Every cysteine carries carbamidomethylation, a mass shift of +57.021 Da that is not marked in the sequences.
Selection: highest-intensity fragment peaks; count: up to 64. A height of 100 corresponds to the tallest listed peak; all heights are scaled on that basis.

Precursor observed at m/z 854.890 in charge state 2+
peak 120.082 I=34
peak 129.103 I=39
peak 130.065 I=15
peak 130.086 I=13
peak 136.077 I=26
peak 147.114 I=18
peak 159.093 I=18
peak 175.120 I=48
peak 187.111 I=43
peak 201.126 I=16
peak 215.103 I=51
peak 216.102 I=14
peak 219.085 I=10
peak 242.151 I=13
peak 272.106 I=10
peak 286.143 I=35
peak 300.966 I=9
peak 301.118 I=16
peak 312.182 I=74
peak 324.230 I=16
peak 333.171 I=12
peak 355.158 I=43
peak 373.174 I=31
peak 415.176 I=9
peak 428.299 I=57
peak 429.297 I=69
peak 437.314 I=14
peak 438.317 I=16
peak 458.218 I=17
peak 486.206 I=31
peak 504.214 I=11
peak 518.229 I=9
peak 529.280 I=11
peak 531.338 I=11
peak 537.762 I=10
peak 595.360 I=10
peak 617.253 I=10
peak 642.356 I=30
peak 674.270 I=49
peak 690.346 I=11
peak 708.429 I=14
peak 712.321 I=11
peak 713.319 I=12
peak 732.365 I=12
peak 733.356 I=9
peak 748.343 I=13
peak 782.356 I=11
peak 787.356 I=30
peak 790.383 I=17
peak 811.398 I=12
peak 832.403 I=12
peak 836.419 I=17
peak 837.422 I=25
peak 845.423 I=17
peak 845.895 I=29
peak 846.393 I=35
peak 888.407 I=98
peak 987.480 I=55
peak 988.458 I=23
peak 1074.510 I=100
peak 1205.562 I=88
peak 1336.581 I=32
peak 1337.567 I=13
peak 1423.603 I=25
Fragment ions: 175.120 = y1 +R, 312.182 = y2 +H, 674.270 = y5 +SCD, 787.356 = y6 +L, 888.407 = y7 +T, 987.480 = y8 +V, 1074.510 = y9 +S, 537.762 = y9++, 1205.562 = y10 +M, 1336.581 = y11 +M, 1423.603 = y12 +S, 712.321 = y12++, 215.103 = b2 +DV, 286.143 = b3 +A, 373.174 = b4 +S, 504.214 = b5 +M, 355.158 = b4-H2O, 486.206 = b5-H2O, 617.253 = b6-H2O, 187.111 = a2, 201.126 = int(VT)
Suggested sequence: DVASMMSVTLSCDHR (prob. 99%)
Formula: C67H113N21O25S3 | Bonds covered: 11 of 14

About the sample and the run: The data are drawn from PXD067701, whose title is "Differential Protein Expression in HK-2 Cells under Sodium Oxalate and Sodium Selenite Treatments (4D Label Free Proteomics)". Sample: Homo sapiens. Recorded for this sample: strain: HK-2; material: cells. Peptides were generated by digestion with trypsin. The measurements used Q Exactive as the mass spectrometer and HCD for fragmentation.